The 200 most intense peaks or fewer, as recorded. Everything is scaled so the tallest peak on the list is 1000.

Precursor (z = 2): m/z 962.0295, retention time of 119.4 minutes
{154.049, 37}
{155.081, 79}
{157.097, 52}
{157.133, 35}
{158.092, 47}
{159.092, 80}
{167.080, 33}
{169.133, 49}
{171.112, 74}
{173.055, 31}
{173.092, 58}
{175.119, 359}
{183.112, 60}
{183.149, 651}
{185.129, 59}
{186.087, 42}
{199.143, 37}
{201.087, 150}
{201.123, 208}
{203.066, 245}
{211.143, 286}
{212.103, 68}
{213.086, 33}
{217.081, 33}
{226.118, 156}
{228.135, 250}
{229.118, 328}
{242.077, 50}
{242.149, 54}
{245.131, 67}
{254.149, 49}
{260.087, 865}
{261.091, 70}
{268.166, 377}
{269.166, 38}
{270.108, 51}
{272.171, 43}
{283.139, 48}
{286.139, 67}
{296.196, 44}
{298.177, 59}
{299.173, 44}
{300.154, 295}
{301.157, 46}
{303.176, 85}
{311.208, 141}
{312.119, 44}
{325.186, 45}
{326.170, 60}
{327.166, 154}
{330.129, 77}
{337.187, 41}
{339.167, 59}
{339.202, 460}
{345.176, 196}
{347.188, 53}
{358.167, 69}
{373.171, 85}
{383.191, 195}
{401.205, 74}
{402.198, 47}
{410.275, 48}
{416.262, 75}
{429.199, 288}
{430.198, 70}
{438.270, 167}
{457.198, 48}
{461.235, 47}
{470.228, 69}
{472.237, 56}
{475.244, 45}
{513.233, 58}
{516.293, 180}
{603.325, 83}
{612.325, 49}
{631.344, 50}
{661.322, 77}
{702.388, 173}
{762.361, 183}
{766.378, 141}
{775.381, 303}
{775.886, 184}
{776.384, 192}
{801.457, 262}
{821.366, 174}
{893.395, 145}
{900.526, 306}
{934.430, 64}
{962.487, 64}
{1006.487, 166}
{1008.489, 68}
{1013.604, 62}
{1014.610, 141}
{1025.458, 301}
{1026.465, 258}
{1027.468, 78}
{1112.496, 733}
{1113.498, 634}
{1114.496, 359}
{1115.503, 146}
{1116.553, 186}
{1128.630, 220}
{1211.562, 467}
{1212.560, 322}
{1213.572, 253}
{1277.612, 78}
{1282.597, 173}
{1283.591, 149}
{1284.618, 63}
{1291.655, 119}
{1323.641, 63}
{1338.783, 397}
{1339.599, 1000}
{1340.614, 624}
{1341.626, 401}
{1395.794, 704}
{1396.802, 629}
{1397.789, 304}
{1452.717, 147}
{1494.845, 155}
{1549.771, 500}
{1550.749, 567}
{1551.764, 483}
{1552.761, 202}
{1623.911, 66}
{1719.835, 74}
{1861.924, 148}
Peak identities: 175.119 (y1) | 631.344 (y6) | 702.388 (y7) | 801.457 (y8) | 900.526 (y9) | 1013.604 (y10) | 1128.630 (y11) | 1338.783 (y13) | 1395.794 (y14) | 1494.845 (y15) | 1623.911 (y16) | 229.118 (b2) | 300.154 (b3) | 429.199 (b4) | 158.092 (y1-NH3) | 201.123 (a2) | 401.205 (a4) | 242.149 (internal AGI) | 254.149 (internal VGP) | 268.166 (internal GPI) | 286.139 (internal EVG) | 312.119 (internal EAE-H2O) | 326.170 (internal PID) | 330.129 (internal EAE) | 383.191 (internal EVGP) | 269.166 (internal GPI+i) | 301.157 (b3+i) | 430.198 (b4+i) | 1396.802 (y14+i)
ID: VEAEVGPIDIVVANAGITR
Probability correct: 99%
PTMs: none | Molecular formula: C84H143N23O28 | Error: -1.5 ppm | Explained intensity: 25% | Bonds covered: 12 of 18 | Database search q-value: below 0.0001 | Organism: Ruegeria pomeroyi | Order taken from the database: V1-E2, P7-I8, N14-T18
Another precursor seems to contribute: SDGLPIGAVSGFC[+57.0215]NMLQR/2 at m/z 961.46, with 203.066 (b2) | 260.087 (b3) | 303.176 (y2) | 373.171 (b4) | 416.262 (y3) | 1025.458 (y8) | 1112.496 (y9) | 1211.562 (y10) | 1282.597 (y11)

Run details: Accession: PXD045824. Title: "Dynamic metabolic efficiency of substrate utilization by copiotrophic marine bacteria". Species in the dataset: Alteromonas macleodii and Ruegeria pomeroyi DSS-3. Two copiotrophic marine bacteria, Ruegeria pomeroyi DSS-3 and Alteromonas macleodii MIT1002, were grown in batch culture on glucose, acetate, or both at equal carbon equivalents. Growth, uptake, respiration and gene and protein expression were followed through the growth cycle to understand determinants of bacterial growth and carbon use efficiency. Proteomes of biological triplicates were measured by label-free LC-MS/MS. Experimental condition: strain: DSS-3; material: cells; medium: acetate. Digest: trypsin. The peptides were measured on Orbitrap Fusion.